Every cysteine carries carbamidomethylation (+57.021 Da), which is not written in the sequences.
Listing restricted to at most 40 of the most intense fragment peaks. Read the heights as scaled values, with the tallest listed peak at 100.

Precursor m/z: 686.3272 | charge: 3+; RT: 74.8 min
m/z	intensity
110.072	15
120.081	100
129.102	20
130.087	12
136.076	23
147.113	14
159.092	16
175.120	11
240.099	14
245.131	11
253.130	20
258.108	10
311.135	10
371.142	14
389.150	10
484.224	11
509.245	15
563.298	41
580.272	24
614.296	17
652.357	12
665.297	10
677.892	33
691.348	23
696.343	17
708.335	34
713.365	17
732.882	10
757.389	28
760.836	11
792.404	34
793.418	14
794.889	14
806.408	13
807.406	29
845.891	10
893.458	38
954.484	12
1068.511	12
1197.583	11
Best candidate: QAQASQVFENFVQATTCK, probability 90%
Molecular formula: C88H137N25O30S
Calculated mass: 2055.9684 Da
Precursor mass error: -4.2 ppm
Explained intensity: 42%
Cleavages seen: 9 of 17
Source protein: [F-actin]-monooxygenase MICAL2 (Mical2, Q8BML1)
Residues: 9-26
Observed mass: 2055.960 Da
Peak labels: 120.081 (imm F), 708.335 (y6), 807.406 (y7), 580.272 (y5), 129.102 (y1-H2O), 696.343 (b7-NH3), 614.296 (b6), 713.365 (b7), 509.245 (y4), 147.113 (y1), 954.484 (y8), 130.087 (y1-NH3), 1068.511 (y9), 311.135 (b3-NH3)
Another precursor seems to contribute: EQMIYWTDVTTQGSMIR, charge 3, m/z 686.99; its peaks: 175.120 (y1), 258.108 (b2), 389.150 (b3), 563.298 (y5), 665.297 (b5), 792.404 (y7), 893.458 (y8)

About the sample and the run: The analysed material came from Mus musculus. The sample: material: primary myoblasts; genotype: floxed control (Tnf flox); time: 2 days differentiation; extract: cytoplasmic protein fraction. Proteins were digested with trypsin. Mass spectrometer: Orbitrap Exploris 480. Fragmentation method: HCD.